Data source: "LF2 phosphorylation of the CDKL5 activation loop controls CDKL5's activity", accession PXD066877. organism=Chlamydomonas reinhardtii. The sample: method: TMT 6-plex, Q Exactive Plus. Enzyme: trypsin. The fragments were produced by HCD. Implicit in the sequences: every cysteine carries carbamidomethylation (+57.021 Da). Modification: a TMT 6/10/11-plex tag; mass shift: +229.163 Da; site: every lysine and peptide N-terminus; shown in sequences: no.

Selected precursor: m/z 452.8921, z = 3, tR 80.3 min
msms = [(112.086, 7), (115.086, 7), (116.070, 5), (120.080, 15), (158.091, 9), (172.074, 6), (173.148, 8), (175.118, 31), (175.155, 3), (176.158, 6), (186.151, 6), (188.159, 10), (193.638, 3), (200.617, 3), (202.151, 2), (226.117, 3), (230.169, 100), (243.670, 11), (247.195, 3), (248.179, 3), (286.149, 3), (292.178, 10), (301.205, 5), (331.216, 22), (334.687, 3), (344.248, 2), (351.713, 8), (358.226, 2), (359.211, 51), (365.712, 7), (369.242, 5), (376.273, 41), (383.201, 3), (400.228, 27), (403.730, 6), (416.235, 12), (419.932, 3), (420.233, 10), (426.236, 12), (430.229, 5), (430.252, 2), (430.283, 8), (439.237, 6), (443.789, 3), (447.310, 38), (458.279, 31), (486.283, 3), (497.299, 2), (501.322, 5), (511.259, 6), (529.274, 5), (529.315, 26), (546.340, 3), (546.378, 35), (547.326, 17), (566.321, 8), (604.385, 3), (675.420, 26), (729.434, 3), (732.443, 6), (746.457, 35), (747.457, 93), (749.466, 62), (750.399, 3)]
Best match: RQS(ph)FEPQR (prob. 99%)
Modifications: phosphorylation on S3
Formula: C52[13C]4H91N17[15N]O19P
Mass error: -0.4 ppm
Matched intensity: 27%
Cleavages seen: 5 of 7
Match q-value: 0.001
Source protein: Uncharacterized protein (CHLRE_15g634750v5, A0A2K3CWC7)
Residues: 428-435
Observed mass: 1355.654 Da
Stretches of unproven order: Q2-S3, P6-Q7
Assigned peaks: Imm-R-NH3 112.086, Imm-F 120.080, y1-NH3 158.091, y1 175.118, b1²⁺ 193.638, y3²⁺ 200.617, y5³⁺ 226.117, intact tag 230.169, y2-NH3 286.149, b3-H3PO4²⁺ 292.178, b4-H3PO4²⁺ 365.712, y3-NH3 383.201, y3 400.228, parent-H3PO4³⁺ 420.233, b5-H3PO4²⁺ 430.229, b2-NH3 497.299, y4-H2O 511.259, y4 529.274